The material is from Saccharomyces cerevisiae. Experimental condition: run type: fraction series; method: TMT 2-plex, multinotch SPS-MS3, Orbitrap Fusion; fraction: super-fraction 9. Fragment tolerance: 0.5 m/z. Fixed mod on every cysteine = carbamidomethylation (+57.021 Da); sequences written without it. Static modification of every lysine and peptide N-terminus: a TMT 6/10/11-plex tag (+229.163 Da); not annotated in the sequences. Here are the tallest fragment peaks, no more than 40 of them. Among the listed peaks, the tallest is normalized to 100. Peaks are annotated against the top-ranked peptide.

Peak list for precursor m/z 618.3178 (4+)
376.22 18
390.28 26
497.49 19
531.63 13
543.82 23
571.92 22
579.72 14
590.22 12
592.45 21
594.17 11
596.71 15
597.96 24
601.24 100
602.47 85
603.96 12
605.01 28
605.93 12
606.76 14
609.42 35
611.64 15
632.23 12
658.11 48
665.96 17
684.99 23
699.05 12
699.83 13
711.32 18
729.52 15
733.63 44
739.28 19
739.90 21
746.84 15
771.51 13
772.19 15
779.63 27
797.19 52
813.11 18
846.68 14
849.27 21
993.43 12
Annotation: no ion series assigned
Suggested sequence: unknown